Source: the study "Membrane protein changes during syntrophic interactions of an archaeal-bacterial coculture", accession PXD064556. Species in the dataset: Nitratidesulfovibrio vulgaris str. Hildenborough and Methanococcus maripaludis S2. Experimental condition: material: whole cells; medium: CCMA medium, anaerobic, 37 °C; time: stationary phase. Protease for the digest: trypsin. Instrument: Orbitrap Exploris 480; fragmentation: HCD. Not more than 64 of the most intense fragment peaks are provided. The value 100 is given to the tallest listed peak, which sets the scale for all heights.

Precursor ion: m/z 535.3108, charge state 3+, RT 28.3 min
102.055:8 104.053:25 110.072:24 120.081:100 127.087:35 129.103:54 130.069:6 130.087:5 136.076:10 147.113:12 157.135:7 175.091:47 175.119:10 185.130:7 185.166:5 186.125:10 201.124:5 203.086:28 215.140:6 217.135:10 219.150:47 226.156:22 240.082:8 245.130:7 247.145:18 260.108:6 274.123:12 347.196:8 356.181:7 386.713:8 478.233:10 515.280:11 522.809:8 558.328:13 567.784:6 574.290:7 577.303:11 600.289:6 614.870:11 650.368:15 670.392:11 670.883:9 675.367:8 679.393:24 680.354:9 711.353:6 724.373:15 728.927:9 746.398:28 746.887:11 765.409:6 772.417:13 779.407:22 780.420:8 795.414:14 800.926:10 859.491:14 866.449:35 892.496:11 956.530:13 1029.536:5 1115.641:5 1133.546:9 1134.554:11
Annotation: y1 +K 147.11 | y6 675.37 | y7 +A 746.40 | y8 +L 859.49 | y10^2 +GK 522.81 | y11 +A 1115.64 | y11^2 558.33 | y12^2 +L 614.87 | y13^2 +E 679.39 | y14^2 +V 728.93 | b2 +FV 247.15 | y1-18 129.10 | y1-17 130.09 | y4-17^2 201.12 | y13-18^2 670.39 | y13-17^2 670.88 | a2 219.15 | E immonium 102.06 | F immonium 120.08
Peptide matches:
* FVELAGKLAEQVATK [confident]
Mods: none
Calculated monoisotopic mass: 1602.8981 Da
Mass error: +7.8 ppm
Backbone bonds with an ion: 9 of 14
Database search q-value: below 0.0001
Protein match: Elongation factor Ts (tsf, Q72DQ6)
Precursor neutral mass: 1602.911 Da